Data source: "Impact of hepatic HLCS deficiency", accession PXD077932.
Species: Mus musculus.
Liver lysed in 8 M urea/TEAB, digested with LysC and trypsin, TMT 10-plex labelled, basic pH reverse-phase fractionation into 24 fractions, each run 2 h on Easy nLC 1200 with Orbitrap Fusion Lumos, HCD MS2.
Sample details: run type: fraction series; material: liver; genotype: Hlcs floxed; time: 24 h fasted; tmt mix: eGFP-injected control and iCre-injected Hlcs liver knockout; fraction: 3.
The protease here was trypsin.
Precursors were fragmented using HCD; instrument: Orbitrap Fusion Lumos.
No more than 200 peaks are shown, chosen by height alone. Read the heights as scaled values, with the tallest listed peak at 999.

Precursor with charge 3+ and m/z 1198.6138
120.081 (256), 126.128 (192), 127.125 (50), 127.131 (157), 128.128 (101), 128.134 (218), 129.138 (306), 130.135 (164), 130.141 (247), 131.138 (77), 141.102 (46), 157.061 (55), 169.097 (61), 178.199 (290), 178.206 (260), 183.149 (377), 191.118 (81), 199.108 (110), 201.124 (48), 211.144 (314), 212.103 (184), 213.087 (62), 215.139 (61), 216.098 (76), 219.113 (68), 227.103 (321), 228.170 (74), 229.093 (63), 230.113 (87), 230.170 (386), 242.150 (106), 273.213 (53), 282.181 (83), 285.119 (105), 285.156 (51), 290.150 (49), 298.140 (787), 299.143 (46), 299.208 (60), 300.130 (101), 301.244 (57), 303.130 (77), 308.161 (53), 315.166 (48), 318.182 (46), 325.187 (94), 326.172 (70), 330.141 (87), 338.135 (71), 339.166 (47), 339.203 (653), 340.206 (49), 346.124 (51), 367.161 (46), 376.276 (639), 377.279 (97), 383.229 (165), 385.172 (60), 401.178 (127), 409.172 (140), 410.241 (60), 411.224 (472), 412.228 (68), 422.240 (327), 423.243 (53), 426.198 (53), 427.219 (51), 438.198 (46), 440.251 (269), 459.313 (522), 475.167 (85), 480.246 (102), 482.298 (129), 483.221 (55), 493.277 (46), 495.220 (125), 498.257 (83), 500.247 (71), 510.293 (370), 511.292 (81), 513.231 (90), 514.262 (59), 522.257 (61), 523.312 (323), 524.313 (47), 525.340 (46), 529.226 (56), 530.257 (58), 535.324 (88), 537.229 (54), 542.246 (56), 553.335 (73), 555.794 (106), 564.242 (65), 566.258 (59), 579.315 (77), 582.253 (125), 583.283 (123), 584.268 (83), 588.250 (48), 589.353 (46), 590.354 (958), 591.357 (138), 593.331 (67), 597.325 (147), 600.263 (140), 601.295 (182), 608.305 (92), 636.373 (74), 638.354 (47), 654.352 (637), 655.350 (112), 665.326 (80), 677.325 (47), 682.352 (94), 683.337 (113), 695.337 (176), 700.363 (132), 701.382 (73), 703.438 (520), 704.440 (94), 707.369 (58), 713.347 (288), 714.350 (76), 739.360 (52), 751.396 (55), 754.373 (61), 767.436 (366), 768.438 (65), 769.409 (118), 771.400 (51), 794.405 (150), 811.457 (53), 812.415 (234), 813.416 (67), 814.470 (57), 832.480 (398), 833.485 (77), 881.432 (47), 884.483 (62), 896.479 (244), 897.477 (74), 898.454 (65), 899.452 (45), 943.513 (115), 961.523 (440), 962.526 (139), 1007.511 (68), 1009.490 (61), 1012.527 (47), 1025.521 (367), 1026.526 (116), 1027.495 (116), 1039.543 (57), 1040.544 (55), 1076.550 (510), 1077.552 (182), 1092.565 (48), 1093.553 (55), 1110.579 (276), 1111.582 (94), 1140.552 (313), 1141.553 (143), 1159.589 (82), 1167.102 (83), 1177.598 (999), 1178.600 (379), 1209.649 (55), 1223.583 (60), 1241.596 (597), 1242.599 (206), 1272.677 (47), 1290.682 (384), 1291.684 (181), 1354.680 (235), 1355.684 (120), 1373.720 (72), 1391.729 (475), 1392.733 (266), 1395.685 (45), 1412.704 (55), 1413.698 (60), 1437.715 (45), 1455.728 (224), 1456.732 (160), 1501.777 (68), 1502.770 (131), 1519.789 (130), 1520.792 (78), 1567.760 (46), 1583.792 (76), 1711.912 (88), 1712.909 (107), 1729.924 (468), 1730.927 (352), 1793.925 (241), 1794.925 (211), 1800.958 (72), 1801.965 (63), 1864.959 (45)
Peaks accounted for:
- y1 +K[TMT6plex], 376.28
- y2 +M[Oxidation], 523.31
- y3 +M, 654.35
- y4 +I, 767.44
- y5 +E, 896.48
- y6 +E, 1025.52
- y7 +D, 1140.55
- y8 +T, 1241.60
- y9 +L, 1354.68
- y10 +T, 1455.73
- y11 +Q, 1583.79
- y13 +PL, 1793.93
- y14 +A, 1864.96
- b3 +SSQ, 303.13
- b5 +PE, 529.23
- b6 +A, 600.26
- b7 +L, 713.35
- b8 +V, 812.42
- b10 +SL, 1012.53
- b14, 1412.70
- y2-CH4SO, 459.31
- y3-CH4SO, 590.35
- y4-CH4SO, 703.44
- y5-CH4SO, 832.48
- y6-CH4SO, 961.52
- y6-H2O, 1007.51
- y7-CH4SO, 1076.55
- y8-CH4SO, 1177.60
- y8-H2O, 1223.58
- y9-CH4SO, 1290.68
- y10-CH4SO, 1391.73
- y10-H2O, 1437.72
- y11-CH4SO, 1519.79
- y13-CH4SO, 1729.92
- y14-CH4SO, 1800.96
- b2-H2O, 157.06
- b3-H2O, 285.12
- b6-H2O, 582.25
- b7-H2O, 695.34
- b8-H2O, 794.41
- b9-H2O, 881.43
- b14-NH3, 1395.69
- int AVA, 242.15
- int APL, 282.18
- int NAV, 285.16
- int AFA, 290.15
- int PEA, 298.14
- int NNA, 300.13
- int VAF, 318.18
- int TNN, 330.14
- int PLQ, 339.20
- int TDE, 346.12
- int TNNA, 401.18
- int APLQ, 410.24
- int PEAL, 411.22
- int QPEA, 426.20
- int PLQT, 440.25
- int TDEE, 475.17
- int PEALV, 510.29
- int PLQTL, 553.34
- int PEALVS, 597.33
- Imm-F, 120.08
- intact tag, 230.17
- reporter, 126.13
- reporter, 127.13
- reporter, 127.13
- reporter, 128.13
- reporter, 128.13
- reporter, 129.14
- reporter, 130.14
- reporter, 130.14
- reporter, 131.14
- int PEA isotope, 299.14
- int PLQ isotope, 340.21
- y1 isotope, 377.28
- int PEAL isotope, 412.23
- int PEALV isotope, 511.29
- y2 isotope, 524.31
- y3-CH4SO isotope, 591.36
- y3 isotope, 655.35
- y4-CH4SO isotope, 704.44
- b7 isotope, 714.35
- y4 isotope, 768.44
- b8 isotope, 813.42
- y5-CH4SO isotope, 833.49
- y5 isotope, 897.48
- y6-CH4SO isotope, 962.53
- y6 isotope, 1026.53
- y7-CH4SO isotope, 1077.55
- y7 isotope, 1141.55
- y8-CH4SO isotope, 1178.60
- y8 isotope, 1242.60
- y9-CH4SO isotope, 1291.68
- y9 isotope, 1355.68
- y10-CH4SO isotope, 1392.73
- b14 isotope, 1413.70
- y10 isotope, 1456.73
- y11-CH4SO isotope, 1520.79
- y13-CH4SO isotope, 1730.93
- y13 isotope, 1794.93
- y14-CH4SO isotope, 1801.97
Proposed sequence: SSQPEALVSLTNNAVAFAPLQTLTDEEIMM[Oxidation]K[TMT6plex] (confidence 98%)
Theoretical neutral mass: 3592.8207 Da; Error: -0.3 ppm; Intensity explained: 70%; Backbone bonds with an ion: 20 of 30; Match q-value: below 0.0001; Protein's organism: Mus musculus; Order not shown by the fragments: S1-Q3, P4-E5, S9-L10, T11-A14, V15-F17, P19-L20